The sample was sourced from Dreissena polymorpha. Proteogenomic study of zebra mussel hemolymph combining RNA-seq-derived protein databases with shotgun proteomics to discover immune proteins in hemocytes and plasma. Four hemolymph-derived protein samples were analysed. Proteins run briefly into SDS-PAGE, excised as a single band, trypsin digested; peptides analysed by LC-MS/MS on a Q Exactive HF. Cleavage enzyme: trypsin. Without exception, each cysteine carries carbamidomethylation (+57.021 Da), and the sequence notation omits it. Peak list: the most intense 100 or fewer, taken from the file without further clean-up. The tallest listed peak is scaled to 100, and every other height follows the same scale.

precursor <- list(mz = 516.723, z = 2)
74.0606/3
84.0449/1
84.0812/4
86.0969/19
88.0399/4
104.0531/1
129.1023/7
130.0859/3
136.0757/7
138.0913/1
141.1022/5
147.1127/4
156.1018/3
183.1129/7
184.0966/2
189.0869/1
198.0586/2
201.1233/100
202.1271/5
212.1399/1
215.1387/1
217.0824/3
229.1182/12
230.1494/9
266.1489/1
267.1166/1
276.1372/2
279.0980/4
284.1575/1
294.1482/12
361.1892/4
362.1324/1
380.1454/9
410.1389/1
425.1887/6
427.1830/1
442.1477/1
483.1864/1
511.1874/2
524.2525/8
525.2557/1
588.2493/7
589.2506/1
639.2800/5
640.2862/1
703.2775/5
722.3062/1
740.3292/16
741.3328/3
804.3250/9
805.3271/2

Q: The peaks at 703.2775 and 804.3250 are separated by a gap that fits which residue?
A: Observed 101.0475, residue mass 101.0477, matched to threonine (T).

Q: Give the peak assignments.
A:
mz,ion
147.11,y1 +K
294.15,y2 +M(ox)
425.19,y3 +M
588.25,y4 +Y
703.28,y5 +D
804.33,y6 +T
229.12,b2 +DL
129.10,y1-H2O
130.09,y1-NH3
230.15,y2-CH4SO
276.14,y2-H2O
361.19,y3-CH4SO
524.25,y4-CH4SO
639.28,y5-CH4SO
740.33,y6-CH4SO
427.18,b4-H2O
88.04,a1
201.12,a2
189.09,TD-CO internal
215.14,LT internal
217.08,TD internal
279.10,DY internal
362.13,TDY-H2O internal
380.15,TDY internal
410.14,DYM internal
442.15,YMM(ox) internal
511.19,TDYM internal
74.06,imm(T)
84.08,imm(K-NH3)
86.10,imm(L/I)
104.05,imm(M)
136.08,imm(Y)
202.13,a2 iso1
525.26,y4-CH4SO iso1
589.25,y4 iso1
640.29,y5-CH4SO iso1
741.33,y6-CH4SO iso1
805.33,y6 iso1

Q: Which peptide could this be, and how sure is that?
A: DLTDYMM(ox)K
Estimated probability: 0.99

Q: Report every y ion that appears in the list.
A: y1, y2, y3, y4, y5 and y6.

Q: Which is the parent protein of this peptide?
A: Actin (DPMN_090930, A0A9D4KZI6), residues 185 to 192 (not unique: other genes encoding it, 2).

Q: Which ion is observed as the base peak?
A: m/z 201.1233, ion a2, the first 2 residues (DL), charge 1+, minus CO.